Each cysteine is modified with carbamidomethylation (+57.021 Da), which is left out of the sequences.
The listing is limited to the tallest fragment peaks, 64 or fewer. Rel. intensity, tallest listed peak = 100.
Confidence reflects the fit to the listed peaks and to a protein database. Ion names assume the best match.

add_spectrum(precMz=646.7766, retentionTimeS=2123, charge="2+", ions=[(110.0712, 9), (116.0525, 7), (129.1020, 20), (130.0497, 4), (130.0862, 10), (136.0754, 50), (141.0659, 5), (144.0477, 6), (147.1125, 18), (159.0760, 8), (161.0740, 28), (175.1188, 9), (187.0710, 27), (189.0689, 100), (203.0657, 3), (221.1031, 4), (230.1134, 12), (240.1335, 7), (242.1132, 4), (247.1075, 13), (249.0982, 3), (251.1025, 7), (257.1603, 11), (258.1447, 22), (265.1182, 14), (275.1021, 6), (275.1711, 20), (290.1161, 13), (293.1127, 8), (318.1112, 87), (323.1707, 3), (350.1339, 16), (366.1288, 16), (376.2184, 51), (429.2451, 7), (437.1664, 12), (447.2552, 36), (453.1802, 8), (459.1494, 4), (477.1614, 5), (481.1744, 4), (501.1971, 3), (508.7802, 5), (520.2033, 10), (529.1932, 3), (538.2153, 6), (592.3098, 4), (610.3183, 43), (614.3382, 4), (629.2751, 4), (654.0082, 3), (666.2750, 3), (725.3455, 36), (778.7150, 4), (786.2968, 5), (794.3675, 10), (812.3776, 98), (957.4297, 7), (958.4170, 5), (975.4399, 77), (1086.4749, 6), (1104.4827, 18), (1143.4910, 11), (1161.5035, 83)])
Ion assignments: 147.11 = y1 +K, 275.17 = y2 +Q, 376.22 = y3 +T, 447.26 = y4 +A, 610.32 = y5 +Y, 725.35 = y6 +D, 812.38 = y7 +S, 975.44 = y8 +Y, 1104.48 = y9 +E, 1161.50 = y10 +G, 189.07 = b2 +MG, 318.11 = b3 +E, 481.17 = b4 +Y, 129.10 = y1-H2O, 130.09 = y1-NH3, 257.16 = y2-H2O, 258.14 = y2-NH3, 429.25 = y4-H2O, 592.31 = y5-H2O, 794.37 = y7-H2O, 957.43 = y8-H2O, 958.42 = y8-NH3, 1086.47 = y9-H2O, 1143.49 = y10-H2O, 161.07 = a2, 290.12 = a3, 453.18 = a4, 159.08 = internal GE-CO, 187.07 = internal GE, 203.07 = internal SD, 230.11 = internal TQ, 251.10 = internal YS, 265.12 = internal EY-CO, 275.10 = internal EY-H2O, 293.11 = internal EY, 350.13 = internal GEY, 366.13 = internal YSD, 437.17 = internal GEYS, 529.19 = internal YSDY, 136.08 = immonium Y
Peptide: MGEYSDYATQK (prob. 0.99)
Modified residues: none; Chemical formula: C55H81N13O21S; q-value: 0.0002; Order not fixed by the main ion series: none

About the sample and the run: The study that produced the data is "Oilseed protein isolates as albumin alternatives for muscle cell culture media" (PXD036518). The proteins had been digested by trypsin. Fragmentation by HCD; spectra measured on Orbitrap Exploris 480.